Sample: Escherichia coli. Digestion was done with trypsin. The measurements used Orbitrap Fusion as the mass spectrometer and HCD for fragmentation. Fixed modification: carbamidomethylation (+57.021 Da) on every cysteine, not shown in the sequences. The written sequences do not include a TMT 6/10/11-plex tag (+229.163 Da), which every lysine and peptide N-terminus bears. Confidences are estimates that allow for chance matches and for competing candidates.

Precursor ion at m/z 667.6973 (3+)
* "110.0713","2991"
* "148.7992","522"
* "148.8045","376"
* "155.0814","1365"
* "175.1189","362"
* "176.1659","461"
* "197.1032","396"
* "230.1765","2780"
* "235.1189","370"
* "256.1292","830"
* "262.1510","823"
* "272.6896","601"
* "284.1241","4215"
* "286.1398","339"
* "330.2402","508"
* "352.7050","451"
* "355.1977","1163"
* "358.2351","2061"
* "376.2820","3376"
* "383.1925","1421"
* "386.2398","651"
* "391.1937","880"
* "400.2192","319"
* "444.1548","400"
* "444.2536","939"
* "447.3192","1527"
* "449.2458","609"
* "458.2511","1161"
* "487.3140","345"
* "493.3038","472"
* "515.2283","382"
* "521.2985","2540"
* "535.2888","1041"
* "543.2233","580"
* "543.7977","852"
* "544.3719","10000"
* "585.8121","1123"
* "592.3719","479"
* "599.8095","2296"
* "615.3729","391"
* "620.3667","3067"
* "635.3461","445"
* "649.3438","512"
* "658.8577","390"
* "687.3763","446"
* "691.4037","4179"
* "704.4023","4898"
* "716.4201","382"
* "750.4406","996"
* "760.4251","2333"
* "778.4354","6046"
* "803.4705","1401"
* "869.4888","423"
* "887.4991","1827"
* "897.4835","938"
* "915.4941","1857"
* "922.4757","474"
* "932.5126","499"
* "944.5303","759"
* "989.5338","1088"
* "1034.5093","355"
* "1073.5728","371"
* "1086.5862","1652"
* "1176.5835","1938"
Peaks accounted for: imm H 110.0713, internal-PG 155.0814, internal-HP 235.1189, y(3)++ 272.6896, internal-PGE 284.1241, internal-GEV 286.1398, a(1) 330.2402, y(4)++ 352.7050, b(1) 358.2351, y(1) 376.2820, internal-PGEV 383.1925, y(2) 447.3192, b(6)-H2O++ 449.2458, b(6)++ 458.2511, a(2) 493.3038, b(2) 521.2985, b(8)++ 535.2888, internal-PGEVC 543.2233, y(8)++ 543.7977, y(3) 544.3719, a(3) 592.3719, b(9)++ 599.8095, b(3) 620.3667, b(10)++ 649.3438, y(4)-NH3 687.3763, b(4) 691.4037, y(4) 704.4023, a(5) 750.4406, b(5)-H2O 760.4251, b(5) 778.4354, y(5) 803.4705, a(6) 887.4991, b(6)-H2O 897.4835, b(6) 915.4941, y(6) 932.5126, y(7) 989.5338, y(8) 1086.5862
Peptide candidates:
1. QYVASHPGEVCPAK (99%)
Modifications: only the fixed ones
Precursor mass error: +7.3 ppm
Intensity explained: 79%
Source protein: Alkyl hydroperoxide reductase C (ahpC, P0AE10)
Organism: Escherichia coli
Precursor neutral mass: 2000.070 Da
Termini: one end was not made by the enzyme
Order taken from the database: none